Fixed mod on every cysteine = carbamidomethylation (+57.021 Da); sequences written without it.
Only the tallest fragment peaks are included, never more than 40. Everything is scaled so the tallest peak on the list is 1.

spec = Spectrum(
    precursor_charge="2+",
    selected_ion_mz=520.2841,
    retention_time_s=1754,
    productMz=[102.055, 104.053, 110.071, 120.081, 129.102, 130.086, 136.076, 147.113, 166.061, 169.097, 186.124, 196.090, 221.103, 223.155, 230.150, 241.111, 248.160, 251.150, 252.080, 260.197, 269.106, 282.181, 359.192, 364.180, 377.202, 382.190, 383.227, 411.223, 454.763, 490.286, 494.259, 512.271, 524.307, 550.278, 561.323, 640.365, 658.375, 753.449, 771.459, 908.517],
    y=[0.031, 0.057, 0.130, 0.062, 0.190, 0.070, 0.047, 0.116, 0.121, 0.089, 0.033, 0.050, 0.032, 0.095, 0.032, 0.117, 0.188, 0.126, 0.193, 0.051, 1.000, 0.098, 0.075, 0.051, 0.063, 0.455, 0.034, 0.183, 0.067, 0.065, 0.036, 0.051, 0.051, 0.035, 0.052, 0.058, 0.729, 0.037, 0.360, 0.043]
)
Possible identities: {"MHLPALETK": "99%"}
PTMs: none
Formula: C46H78N12O13S
Error: +0.4 ppm
Bond coverage: 8 of 8
Species: Homo sapiens
Precursor neutral mass: 1038.554 Da
Labelled peaks: 102.055 -> Imm-E | 104.053 -> Imm-M | 110.071 -> Imm-H | 129.102 -> y1-H2O | 130.086 -> y1-NH3 | 147.113 -> y1 | 169.097 -> internal-PA | 223.155 -> internal-HL-CO | 230.150 -> y2-H2O | 241.111 -> a2 | 248.160 -> y2 | 251.150 -> internal-HL | 269.106 -> b2 | 282.181 -> internal-LPA | 359.192 -> y3-H2O | 364.180 -> b3-H2O | 377.202 -> y3 | 382.190 -> b3 | 411.223 -> internal-PALE | 454.763 -> y8++ | 490.286 -> y4 | 512.271 -> internal-PALET | 550.278 -> b5 | 561.323 -> y5 | 640.365 -> y6-H2O | 658.375 -> y6 | 753.449 -> y7-H2O | 771.459 -> y7 | 908.517 -> y8

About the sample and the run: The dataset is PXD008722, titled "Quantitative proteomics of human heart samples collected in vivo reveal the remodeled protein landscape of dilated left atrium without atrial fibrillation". Sample from Homo sapiens. The sample: material: right atrium biopsy; clinical group: mitral valve regurgitation; fraction: 4. The proteins were cleaved with trypsin. Fragmentation was carried out by HCD, with Q Exactive as the instrument.